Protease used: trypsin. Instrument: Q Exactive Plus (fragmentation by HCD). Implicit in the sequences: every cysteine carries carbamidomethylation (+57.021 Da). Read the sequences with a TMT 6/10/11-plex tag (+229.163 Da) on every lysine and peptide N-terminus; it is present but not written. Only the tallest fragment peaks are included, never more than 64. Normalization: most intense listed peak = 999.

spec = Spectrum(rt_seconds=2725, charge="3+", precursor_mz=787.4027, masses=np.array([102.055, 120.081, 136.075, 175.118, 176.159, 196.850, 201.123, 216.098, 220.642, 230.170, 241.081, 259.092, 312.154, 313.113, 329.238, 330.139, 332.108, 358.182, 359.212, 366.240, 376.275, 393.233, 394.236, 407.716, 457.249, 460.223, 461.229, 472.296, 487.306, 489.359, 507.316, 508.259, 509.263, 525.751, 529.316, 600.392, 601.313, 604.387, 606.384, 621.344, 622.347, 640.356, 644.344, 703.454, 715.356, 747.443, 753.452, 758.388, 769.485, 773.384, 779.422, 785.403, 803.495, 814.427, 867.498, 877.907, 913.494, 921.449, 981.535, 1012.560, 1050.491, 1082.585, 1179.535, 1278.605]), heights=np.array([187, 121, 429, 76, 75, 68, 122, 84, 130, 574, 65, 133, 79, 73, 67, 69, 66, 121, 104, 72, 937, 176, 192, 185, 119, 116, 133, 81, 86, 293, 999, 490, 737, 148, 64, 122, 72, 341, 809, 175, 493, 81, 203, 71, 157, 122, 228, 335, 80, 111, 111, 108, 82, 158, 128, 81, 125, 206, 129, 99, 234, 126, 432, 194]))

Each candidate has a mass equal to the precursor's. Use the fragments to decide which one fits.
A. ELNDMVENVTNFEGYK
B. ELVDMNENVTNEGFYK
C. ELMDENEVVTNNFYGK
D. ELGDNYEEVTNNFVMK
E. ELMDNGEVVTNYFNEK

ELGDNYEEVTNNFVMK, choice D. Matches among the b and y ions: 4 for A, 4 for B, 3 for C, 16 for D and 3 for E.

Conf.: 99%
Peak annotations: imm E = 102.055, imm F = 120.081, imm Y = 136.075, int VT = 201.123, int TN = 216.098, tag ion = 230.170, int EE-H2O = 241.081, int EE = 259.092, int TNN = 330.139, b1 = 359.212, y1 = 376.275, b2 = 472.296, y2 = 507.316, b3 = 529.316, y3 = 606.384, b4 = 644.344, y4 = 753.452, b5 = 758.388, y5 = 867.498, b6 = 921.449, y6 = 981.535, b7 = 1050.491, y7 = 1082.585, b8 = 1179.535, b9 = 1278.605